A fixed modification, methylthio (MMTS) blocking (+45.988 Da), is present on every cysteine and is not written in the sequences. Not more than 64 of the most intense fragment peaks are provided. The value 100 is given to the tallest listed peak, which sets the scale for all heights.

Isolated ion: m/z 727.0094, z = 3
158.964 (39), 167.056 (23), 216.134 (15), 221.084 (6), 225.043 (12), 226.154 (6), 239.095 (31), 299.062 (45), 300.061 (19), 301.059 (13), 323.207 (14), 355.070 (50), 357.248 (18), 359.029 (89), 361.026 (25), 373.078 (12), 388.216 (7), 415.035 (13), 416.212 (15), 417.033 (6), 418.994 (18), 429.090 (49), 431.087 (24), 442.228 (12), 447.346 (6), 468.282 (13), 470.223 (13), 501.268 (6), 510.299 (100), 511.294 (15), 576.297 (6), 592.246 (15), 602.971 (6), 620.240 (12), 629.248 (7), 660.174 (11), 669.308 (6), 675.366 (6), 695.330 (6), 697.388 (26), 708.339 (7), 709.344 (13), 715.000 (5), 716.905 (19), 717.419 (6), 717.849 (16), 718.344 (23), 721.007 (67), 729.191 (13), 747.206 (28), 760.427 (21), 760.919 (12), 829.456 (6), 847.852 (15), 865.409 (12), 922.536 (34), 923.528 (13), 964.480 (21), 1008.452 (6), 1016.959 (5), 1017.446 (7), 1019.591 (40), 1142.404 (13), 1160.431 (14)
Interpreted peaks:
y3 +PLK	357.248
y6 +PDQ	697.388
y8 +PK	922.536
y9 +P	1019.591
y9^2	510.299
y13^2	716.905
y14^2 +S	760.427
b5	660.174
b6 +S	747.206
b10	1160.431
b11^2 +P	629.248
b15^2	847.852
b18^2 +QPL	1016.959
y4-NH3	468.282
b6-H2O	729.191
b11-H2O^2	620.240
b18-NH3^2	1008.452
parent-H2O^3	721.007
internal-KPP	323.207
Hits: {"EEDCHSPTSKPPKPDQPLK": "90%"}
Modified residues: only the fixed ones
Molecular formula: C92H147N25O32S2
Monoisotopic mass: 2178.0085 Da
Precursor error: -1.0 ppm
Explained intensity: 37%
Bond coverage: 8 of 18
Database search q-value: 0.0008
Protein match: Eukaryotic translation initiation factor 4B (EIF4B, P23588)
Location: 454-472
Species: Homo sapiens
Observed mass: 2178.006 Da
Stretches of unproven order: E1-H5, P7-K10, P12-K13, P14-D15, P17-L18

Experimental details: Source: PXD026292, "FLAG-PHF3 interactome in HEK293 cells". organism=Homo sapiens. Digestion enzyme: trypsin. The spectra come from Q Exactive, and fragmentation was by HCD.